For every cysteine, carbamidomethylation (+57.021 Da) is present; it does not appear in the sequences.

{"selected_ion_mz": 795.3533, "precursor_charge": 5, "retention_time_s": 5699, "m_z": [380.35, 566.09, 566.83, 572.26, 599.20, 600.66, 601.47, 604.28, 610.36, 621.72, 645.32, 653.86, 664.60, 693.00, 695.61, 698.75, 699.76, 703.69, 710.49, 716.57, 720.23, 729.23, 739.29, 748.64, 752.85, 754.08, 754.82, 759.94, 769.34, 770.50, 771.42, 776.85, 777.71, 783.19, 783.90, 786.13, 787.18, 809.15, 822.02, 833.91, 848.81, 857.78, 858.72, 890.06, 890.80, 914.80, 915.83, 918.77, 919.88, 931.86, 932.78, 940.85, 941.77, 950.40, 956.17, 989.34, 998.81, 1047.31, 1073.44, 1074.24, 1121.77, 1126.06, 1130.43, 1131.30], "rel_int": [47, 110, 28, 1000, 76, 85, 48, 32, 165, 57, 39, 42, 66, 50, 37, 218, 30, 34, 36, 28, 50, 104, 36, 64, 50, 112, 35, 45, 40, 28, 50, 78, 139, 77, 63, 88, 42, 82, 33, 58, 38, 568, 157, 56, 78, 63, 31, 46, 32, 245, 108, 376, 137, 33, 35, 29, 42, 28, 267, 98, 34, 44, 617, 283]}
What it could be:
- SGYEFADDRHTCILITPPAN[Deamidated]PCEDGSHTCAPAGQAR (prob. 40%)
- SGYEFADDRHTCILITPPANPCEDGSHTCAPAGQ[Deamidated]AR (prob. 20%)
The doubt is over which residue is modified.
Neutral mass: 3971.730 Da
Ion assignments, taking the likeliest candidate:
b20^2+	1130.43
y16^2+	857.78
b16^2+	940.85
b19^2+	1073.44
y20^3+	698.75
b20^3+	754.08
b5-18	566.09
y14^2+	729.23
y15^2+	809.15
y6	599.20
y18^2+	950.40

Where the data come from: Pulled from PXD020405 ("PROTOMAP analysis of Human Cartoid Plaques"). The sample originates from Homo sapiens. Recorded for this sample: material: carotid atherosclerotic plaque tissue; clinical group: carotid atherosclerosis; method: SDS-PAGE in-gel tryptic digest, label-free LC-MS/MS; fraction: gel band 3. Protease for the digest: trypsin. Ions fragmented via CID. Expect fragment mass errors of up to 0.5 m/z.